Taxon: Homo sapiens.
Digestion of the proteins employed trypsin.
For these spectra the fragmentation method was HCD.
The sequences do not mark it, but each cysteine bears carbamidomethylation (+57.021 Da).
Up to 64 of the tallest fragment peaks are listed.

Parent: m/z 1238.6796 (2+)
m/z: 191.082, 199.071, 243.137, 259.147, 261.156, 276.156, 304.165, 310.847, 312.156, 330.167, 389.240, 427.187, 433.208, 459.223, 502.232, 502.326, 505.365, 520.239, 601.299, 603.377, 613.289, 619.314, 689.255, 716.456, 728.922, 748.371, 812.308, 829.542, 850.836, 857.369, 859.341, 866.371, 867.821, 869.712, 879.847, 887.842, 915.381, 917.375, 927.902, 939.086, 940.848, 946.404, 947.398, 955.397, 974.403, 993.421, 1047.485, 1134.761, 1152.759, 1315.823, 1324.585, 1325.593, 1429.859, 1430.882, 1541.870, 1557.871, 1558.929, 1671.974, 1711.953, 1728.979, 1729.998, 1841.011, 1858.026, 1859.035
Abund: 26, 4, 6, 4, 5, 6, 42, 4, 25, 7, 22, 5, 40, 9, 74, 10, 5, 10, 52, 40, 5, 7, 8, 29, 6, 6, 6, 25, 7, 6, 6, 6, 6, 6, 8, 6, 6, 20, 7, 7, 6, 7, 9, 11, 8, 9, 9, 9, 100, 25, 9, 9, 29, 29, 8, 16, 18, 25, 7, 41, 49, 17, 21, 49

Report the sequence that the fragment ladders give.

The precursor m/z of 1238.6796 at charge 2+ translates to a neutral mass of 2475.345 Da.

Series: y; read from: C-terminus; start: water plus a proton (19.018):
y2 276.156: +257.138 = possibly E + K, or R + T (order not shown)
y3 389.240: +113.084 = L/I
y4 502.326: +113.086 = L/I
y5 603.377: +101.051 = T
y6 716.456: +113.079 = L/I
y7 829.542: +113.086 = L/I
y(n) 1152.759: +323.217 = an unassigned stretch
y(n) 1315.823: +163.064 = Y
y(n) 1429.859: +114.036 = N
y(n) 1671.974: +242.115 = possibly E + L/I, or N + Q (order not shown)
y(n) 1728.979: +57.005 = G
y(n) 1858.026: +129.047 = E
Spacing between the final y ion and MH+: 618.33 = an unassigned stretch

b series, N-terminal end first, starting from the mass of a proton (1.007):
b1 191.082: +190.075 = F with the terminal +43.01
b2 304.165: +113.083 = L/I
b3 433.208: +129.043 = E
b4 520.239: +87.031 = S
b5 619.314: +99.075 = V
b(n) 1047.485: +428.171 = an unassigned stretch
b(n) 1324.585: +277.100 = possibly N + Y (order not shown)

Combined: [+43.0058]-FLESVEG[242.115 Da]NY[323.217 Da]LLTLL[257.138 Da]. These steps give only the mass of each gap. L is written for L/I.

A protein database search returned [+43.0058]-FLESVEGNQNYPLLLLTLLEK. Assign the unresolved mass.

Gap 242.115 -> NQ (242.102)
Gap 323.217 -> PLL (323.221)
Gap 257.138 -> EK (257.138)
Peptide mass: 2475.326 Da (calculated).

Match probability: 90%
Explained peaks:
m/z 276.16: y_2
m/z 389.24: y_3
m/z 502.33: y_4
m/z 603.38: y_5
m/z 716.46: y_6
m/z 829.54: y_7
m/z 1152.76: y_10
m/z 1315.82: y_11
m/z 1429.86: y_12
m/z 1671.97: y_14
m/z 1728.98: y_15
m/z 1858.03: y_16
m/z 191.08: b_1
m/z 304.17: b_2
m/z 433.21: b_3
m/z 520.24: b_4
m/z 619.31: b_5
m/z 1047.49: b_9
m/z 1324.59: b_11
m/z 1134.76: y_10-H2O
m/z 1711.95: y_15-NH3
m/z 1841.01: y_16-NH3
m/z 502.23: b_4-H2O
m/z 601.30: b_5-H2O
m/z 243.14: internal-LE
m/z 312.16: internal-LES-H2O
m/z 330.17: internal-LES
m/z 1325.59: b_11 isotope